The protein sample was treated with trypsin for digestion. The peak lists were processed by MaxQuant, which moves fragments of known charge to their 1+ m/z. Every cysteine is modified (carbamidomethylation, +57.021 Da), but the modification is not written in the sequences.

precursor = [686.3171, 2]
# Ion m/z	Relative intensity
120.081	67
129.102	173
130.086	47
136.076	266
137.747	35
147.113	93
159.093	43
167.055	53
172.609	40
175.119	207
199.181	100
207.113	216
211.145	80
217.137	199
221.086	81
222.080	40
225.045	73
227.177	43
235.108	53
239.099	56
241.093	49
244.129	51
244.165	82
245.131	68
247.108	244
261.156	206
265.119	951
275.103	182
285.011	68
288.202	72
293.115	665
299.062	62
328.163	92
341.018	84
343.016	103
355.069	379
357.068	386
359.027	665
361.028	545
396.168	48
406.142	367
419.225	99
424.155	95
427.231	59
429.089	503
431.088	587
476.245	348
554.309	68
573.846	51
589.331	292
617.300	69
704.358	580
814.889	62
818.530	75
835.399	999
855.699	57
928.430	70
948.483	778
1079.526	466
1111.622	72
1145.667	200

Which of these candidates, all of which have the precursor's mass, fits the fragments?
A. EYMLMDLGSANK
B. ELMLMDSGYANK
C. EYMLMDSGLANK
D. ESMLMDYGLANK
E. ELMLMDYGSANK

Answer A: EYMLMDLGSANK. Matches (b and y ions) = 11 for A, 2 for B, 9 for C, 2 for D and 4 for E.

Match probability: 99%
Peak assignments:
835.399,y_8
265.119,a_2
948.483,y_9
293.115,b_2
704.358,y_7
1079.526,y_10
406.142,b_3-H2O
476.245,y_5
589.331,y_6
136.076,imm(Y)
261.156,y_2
217.137,internal ML-CO
275.103,b_2-H2O
129.102,y_1-H2O
419.225,y_4
424.155,b_3
147.113,y_1
245.131,internal ML
244.129,y_2-NH3
130.086,y_1-NH3